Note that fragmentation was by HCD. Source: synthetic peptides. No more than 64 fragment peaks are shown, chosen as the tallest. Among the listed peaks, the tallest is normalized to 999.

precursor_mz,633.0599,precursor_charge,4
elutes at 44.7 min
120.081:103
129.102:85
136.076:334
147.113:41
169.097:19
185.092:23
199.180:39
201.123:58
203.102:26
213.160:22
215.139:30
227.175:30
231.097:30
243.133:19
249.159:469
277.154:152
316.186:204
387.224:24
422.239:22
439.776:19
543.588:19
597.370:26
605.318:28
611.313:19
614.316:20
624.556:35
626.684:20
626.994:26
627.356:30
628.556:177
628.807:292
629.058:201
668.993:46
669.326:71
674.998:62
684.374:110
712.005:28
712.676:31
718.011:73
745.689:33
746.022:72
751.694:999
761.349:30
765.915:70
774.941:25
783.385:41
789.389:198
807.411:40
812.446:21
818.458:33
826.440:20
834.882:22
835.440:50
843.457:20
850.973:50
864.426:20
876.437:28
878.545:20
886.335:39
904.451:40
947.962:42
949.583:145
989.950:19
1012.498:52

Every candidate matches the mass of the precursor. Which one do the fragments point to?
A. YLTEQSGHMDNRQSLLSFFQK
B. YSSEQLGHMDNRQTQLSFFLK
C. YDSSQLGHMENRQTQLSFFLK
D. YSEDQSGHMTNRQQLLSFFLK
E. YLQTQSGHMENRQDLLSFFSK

Candidate A.

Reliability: confident
What each peak is: 751.694 y19+++ | 249.159 a2 | 136.076 Y immonium | 628.807 p-NH3++++ | 629.058 p-NH3++++ isotope | 789.389 y20+++ | 628.556 p-H2O++++ | 277.154 b2 | 684.374 y11++ | 120.081 F immonium | 129.102 y1-H2O | 718.011 y18+++ | 674.998 y17+++ | 201.123 internal SL | 947.962 y16++ | 147.113 y1 | 807.411 y13++ | 904.451 y15++ | 199.180 internal LL-CO | 227.175 internal LL | 627.356 y10++ | 215.139 internal LT | 761.349 b7-H2O | 231.097 internal TE | 203.102 internal TE-CO | 422.239 y3